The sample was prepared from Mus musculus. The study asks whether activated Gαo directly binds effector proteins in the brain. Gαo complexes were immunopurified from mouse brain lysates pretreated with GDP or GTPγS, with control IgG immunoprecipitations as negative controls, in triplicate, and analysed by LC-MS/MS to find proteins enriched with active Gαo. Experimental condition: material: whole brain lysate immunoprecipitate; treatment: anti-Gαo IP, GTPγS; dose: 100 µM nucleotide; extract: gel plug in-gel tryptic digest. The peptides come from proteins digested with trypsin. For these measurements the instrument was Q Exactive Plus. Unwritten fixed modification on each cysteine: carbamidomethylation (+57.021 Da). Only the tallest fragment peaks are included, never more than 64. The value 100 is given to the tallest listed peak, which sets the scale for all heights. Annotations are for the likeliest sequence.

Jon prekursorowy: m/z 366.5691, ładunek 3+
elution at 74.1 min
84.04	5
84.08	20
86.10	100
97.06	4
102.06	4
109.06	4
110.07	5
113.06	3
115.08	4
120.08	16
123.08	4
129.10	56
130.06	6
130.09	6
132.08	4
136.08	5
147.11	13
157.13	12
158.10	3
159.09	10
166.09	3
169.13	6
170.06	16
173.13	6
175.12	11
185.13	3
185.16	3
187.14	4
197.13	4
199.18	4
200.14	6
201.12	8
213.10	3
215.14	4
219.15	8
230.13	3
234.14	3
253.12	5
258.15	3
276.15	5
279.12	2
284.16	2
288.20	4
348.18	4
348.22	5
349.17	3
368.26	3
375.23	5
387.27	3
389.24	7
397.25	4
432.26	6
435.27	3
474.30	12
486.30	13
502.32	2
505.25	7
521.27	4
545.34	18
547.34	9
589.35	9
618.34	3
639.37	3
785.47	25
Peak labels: 86.10 imm. L/I, 129.10 y1-H2O, 785.47 y7, 84.08 imm. K-NH3, 147.11 y1, 157.13 a2, 589.35 y5, 389.24 y3, 130.09 y1-NH3, 84.04 imm. E-H2O, 276.15 y2, 197.13 b4-NH3 2+, 102.06 imm. E, 397.25 internal-PVSL, 258.15 y2-H2O, 185.13 b2, 639.37 internal-PVSLLE, 502.32 y4, 284.16 internal-PVS
Peptide call: IAKPVSLLEK (confidence 99%)
Modified residues: none; Formula: C51H92N12O14; Monoisotopic mass: 1096.6856 Da; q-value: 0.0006; Protein: Myc box-dependent-interacting protein 1 (Bin1, O08539); Residues: 171-180; Protein's organism: Mus musculus; Observed mass: 1096.685 Da; Residues the ladder does not order: I1-A2, P4-V5